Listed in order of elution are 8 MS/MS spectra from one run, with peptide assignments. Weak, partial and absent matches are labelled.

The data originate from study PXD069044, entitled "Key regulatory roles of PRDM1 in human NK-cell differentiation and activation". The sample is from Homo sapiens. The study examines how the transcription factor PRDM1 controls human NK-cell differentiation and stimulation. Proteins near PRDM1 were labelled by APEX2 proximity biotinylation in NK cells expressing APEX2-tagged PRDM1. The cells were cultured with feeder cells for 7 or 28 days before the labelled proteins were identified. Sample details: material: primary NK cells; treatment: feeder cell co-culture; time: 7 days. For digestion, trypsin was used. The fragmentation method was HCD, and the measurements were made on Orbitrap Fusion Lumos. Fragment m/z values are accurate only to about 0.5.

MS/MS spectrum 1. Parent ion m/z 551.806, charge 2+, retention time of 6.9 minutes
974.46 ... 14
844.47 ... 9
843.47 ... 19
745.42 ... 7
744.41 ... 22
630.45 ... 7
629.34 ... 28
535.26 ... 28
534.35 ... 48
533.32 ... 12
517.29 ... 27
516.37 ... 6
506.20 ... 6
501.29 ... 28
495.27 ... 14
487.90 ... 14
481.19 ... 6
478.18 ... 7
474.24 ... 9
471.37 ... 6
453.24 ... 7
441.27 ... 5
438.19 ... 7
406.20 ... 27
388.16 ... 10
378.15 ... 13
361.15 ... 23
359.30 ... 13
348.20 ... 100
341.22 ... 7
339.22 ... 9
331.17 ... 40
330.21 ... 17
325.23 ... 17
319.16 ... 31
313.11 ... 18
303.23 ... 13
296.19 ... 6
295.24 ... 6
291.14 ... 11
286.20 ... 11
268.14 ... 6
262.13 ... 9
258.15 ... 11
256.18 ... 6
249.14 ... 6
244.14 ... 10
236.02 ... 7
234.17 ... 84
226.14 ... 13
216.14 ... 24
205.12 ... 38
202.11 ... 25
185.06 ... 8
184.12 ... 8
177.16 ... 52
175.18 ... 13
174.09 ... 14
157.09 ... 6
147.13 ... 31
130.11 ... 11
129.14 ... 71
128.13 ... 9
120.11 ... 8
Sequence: KMVDKPTQR, probability 90%
Modifications: none
Matched peaks: 157.09 y1-H2O, 286.20 y2-NH3, 303.23 y2, 331.17 a3, 341.22 b3-H2O, 359.30 b3, 474.24 b4, 487.90 y8^2, 501.29 y4, 629.34 y5, 630.45 y5 iso1, 744.41 y6, 745.42 y6 iso1, 843.47 y7, 844.47 y7 iso1, 974.46 y8

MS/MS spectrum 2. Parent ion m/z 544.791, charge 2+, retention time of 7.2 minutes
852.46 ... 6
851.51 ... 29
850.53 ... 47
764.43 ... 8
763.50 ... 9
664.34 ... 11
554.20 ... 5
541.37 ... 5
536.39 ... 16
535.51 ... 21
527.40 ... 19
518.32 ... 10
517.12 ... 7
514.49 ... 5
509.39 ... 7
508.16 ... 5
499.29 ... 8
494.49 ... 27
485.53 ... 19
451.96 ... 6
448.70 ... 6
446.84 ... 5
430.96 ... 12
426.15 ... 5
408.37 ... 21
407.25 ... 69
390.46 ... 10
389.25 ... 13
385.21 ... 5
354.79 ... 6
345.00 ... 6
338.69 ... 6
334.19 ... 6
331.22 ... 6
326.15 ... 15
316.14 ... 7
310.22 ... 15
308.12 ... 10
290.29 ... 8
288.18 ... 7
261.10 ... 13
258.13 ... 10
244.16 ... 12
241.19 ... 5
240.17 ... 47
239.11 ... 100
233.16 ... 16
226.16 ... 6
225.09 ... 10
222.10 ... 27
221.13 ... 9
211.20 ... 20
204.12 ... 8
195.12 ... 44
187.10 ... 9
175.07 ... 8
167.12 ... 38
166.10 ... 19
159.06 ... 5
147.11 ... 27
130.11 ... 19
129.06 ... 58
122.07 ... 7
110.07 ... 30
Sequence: THSVEKPYK, probability 99%
Modifications: none
Matched peaks: 110.07 immonium H, 129.06 y1-H2O, 147.11 y1, 211.20 a2, 221.13 b2-H2O, 239.11 b2, 308.12 b3-H2O, 310.22 y2, 326.15 b3, 389.25 y3-H2O, 407.25 y3, 408.37 y3 iso1, 494.49 y8^2, 518.32 y4-NH3, 554.20 b5, 664.34 y5, 763.50 y6, 850.53 y7, 851.51 y7 iso1

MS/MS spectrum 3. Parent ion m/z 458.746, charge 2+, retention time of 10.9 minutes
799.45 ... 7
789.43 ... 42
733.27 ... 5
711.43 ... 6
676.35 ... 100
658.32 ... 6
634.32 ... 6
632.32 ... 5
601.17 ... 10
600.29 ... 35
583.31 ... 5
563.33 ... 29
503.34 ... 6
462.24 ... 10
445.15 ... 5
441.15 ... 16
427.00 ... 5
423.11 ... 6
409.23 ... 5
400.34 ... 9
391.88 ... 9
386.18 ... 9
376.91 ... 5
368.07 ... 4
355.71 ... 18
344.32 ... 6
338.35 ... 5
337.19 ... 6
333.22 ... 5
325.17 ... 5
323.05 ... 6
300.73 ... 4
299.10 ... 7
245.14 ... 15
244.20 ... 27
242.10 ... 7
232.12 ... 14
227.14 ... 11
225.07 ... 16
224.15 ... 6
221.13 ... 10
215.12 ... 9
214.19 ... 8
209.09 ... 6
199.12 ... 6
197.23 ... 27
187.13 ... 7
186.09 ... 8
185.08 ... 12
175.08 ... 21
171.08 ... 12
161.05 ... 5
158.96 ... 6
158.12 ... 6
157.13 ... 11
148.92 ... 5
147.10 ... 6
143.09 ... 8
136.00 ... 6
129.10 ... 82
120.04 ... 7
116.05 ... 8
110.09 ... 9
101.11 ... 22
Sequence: NSPGALTTR, probability 70%
Matched peaks: 157.13 y1-H2O, 175.08 y1, 185.08 b2-NH3, 299.10 b3, 409.23 b5-H2O

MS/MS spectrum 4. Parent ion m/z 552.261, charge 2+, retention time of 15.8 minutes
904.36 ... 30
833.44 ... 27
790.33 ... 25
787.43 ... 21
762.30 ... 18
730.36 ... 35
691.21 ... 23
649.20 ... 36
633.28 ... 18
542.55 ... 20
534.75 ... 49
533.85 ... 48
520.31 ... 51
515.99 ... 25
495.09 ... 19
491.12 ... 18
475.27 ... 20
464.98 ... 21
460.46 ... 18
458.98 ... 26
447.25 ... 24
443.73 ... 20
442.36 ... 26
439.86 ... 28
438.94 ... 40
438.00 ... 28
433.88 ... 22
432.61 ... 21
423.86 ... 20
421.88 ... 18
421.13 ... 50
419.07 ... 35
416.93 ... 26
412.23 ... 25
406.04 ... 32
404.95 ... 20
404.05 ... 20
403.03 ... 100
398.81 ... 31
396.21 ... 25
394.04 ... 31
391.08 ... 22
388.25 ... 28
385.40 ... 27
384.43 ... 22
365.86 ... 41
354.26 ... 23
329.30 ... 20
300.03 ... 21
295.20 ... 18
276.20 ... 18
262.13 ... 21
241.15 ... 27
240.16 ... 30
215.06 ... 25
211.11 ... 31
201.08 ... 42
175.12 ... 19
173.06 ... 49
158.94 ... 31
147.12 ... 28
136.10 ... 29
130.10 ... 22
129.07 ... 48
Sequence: GDSGGPLVC(cam)NK, probability 99%
Modifications: carbamidomethylation on C9
Matched peaks: 129.07 y1-H2O, 147.12 y1, 173.06 b2, 365.86 y6^2, 421.13 y3, 520.31 y4, 633.28 y5, 730.36 y6, 787.43 y7

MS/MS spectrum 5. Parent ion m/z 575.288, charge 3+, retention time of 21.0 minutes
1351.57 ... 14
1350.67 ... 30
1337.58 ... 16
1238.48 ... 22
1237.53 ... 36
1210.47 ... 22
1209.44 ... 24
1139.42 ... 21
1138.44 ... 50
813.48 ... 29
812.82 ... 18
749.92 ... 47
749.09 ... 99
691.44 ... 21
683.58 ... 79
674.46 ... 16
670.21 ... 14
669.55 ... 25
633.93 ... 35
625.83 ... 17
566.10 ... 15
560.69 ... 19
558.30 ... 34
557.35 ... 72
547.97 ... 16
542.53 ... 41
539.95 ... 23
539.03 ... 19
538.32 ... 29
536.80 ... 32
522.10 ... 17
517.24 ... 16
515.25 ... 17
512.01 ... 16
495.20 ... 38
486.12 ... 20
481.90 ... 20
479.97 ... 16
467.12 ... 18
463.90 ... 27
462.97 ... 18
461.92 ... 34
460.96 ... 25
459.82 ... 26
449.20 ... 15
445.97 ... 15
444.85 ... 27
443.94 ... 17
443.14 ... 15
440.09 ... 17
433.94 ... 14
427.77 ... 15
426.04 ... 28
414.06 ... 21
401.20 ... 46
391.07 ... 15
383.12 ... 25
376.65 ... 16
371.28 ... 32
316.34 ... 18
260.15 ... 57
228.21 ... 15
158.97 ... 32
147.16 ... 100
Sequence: VKDEYSERDENVLK, probability 99%
Modifications: none
Matched peaks: 147.16 y1, 228.21 b2, 260.15 y2, 426.04 b7^2, 495.20 b8-H2O^2, 542.53 y13^3, 674.46 b11-H2O^2, 683.58 b11^2, 691.44 y11^2, 749.09 y12^2, 812.82 y13^2

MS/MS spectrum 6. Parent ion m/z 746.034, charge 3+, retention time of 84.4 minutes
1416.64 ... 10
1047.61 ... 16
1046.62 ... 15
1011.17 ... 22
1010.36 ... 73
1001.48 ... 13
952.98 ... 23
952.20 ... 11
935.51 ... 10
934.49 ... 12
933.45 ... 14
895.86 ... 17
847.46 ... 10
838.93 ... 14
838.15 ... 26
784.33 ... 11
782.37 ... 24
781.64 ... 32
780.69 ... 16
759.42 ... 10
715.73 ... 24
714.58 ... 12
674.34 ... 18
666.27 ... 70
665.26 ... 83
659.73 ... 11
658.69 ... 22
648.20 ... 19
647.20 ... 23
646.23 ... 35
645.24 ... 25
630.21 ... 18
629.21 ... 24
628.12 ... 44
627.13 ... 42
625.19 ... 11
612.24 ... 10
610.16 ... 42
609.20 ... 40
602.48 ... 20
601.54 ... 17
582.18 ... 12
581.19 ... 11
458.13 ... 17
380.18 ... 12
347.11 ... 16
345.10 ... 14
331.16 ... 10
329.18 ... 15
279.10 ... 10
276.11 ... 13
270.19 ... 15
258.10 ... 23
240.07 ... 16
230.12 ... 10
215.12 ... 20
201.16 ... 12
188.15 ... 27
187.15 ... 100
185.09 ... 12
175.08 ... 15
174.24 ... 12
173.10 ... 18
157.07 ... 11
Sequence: no peptide assigned

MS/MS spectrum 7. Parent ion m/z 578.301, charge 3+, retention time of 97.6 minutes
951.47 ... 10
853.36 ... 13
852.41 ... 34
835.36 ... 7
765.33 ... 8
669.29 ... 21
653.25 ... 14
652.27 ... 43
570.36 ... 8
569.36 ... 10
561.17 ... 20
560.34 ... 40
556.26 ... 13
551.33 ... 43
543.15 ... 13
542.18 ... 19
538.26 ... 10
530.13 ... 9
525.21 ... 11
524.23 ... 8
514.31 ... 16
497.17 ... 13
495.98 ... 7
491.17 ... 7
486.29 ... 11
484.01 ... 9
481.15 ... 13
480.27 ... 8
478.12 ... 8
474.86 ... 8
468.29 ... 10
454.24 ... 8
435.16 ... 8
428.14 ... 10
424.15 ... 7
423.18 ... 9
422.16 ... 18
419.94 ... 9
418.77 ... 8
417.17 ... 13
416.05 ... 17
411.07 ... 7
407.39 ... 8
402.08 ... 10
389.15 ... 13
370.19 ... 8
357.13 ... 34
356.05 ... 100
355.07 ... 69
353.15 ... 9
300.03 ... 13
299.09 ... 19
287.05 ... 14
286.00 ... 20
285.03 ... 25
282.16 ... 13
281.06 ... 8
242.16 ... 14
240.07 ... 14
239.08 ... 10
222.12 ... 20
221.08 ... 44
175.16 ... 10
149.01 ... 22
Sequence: ADLQQIIVSLTESC(cam)R, probability 99%
Modifications: carbamidomethylation on C14
Matched peaks: 175.16 y1, 282.16 b3-H2O, 422.16 y3, 428.14 b4, 538.26 b5-H2O, 551.33 y4, 556.26 b5, 652.27 y5, 669.29 b6, 765.33 y6, 835.36 y7-NH3, 852.41 y7, 853.36 y7 iso1, 951.47 y8

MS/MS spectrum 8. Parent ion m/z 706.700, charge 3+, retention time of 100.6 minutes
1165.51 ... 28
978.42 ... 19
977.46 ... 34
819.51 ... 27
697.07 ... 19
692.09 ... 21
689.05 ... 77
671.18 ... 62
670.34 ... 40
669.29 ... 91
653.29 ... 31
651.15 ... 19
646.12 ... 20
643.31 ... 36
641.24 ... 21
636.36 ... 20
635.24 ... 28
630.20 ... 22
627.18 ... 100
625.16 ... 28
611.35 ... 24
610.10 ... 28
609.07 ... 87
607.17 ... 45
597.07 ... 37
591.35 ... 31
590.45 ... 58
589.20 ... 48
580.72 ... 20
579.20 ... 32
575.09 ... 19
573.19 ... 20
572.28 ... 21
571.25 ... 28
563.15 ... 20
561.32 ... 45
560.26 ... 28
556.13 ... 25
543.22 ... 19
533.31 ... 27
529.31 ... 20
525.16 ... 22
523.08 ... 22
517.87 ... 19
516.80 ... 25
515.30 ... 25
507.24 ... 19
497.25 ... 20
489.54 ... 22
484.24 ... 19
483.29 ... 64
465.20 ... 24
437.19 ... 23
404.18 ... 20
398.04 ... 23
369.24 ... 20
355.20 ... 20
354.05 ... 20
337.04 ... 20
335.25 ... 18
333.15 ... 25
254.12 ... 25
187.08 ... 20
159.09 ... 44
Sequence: unknown